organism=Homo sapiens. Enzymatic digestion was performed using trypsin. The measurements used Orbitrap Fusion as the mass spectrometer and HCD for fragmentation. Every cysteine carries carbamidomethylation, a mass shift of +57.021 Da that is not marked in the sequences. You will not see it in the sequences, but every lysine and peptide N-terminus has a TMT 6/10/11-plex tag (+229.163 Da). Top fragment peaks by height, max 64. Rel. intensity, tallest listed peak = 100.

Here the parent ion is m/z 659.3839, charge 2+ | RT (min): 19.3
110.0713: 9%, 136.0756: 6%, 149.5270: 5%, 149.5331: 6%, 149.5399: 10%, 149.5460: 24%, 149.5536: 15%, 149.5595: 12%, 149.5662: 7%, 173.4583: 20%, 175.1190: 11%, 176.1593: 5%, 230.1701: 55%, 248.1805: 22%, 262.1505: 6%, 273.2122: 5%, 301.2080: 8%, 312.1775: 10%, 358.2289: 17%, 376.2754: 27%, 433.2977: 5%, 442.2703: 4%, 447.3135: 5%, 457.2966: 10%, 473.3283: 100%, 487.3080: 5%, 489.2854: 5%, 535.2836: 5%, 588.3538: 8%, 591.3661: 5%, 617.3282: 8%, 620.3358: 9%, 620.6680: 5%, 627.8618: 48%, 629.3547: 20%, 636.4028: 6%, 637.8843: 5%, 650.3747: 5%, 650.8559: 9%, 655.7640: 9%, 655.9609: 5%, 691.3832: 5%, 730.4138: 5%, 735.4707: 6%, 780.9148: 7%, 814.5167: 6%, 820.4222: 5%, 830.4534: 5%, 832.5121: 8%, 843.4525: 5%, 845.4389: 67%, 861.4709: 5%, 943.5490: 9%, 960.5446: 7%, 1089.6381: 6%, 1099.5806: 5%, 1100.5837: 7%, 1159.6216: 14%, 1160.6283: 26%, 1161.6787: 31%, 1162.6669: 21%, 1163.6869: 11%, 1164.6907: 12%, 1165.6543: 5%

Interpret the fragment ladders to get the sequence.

Converting the precursor at m/z 659.3839 (2+) to neutral mass gives 1316.753 Da.

y-ion series, C-terminus onward, starting at 19.018 (water plus a proton):
y1 376.2754: +357.2576 = K(+229.16)
y2 473.3283: +97.0529 = P
y3 588.3538: +115.0255 = D
y5 861.4709: +273.1171 = possibly C(+57.02) + L/I, or S + W
y6 960.5446: +99.0737 = V
Interval from the last y ion to the full peptide (MH+): 357.22 = Q with the terminal +229.16

b ladder, read from the N-terminal end, beginning with a proton (1.007):
b1 358.2289: +357.2216 = Q with the terminal +229.16
b2 457.2966: +99.0677 = V
b3 617.3282: +160.0316 = C(+57.02)
b4 730.4138: +113.0856 = L/I
b5 845.4389: +115.0251 = D
Remainder from the last b ion to MH+ minus water: 454.31 = possibly K(+229.16) + P

Calculated mass 1316.753 Da; matched peptide QVCIDPK. Caveat: nothing in these steps tells L from I.

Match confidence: 99%
Assignments:
cleaved tag	230.1701
b1	358.2289
y1	376.2754
b2	457.2966
y2	473.3283
y3	588.3538
b3	617.3282
precursor-H2O 2+	650.3747
b4	730.4138
y5-H2O	843.4525
b5	845.4389
y5	861.4709
y6	960.5446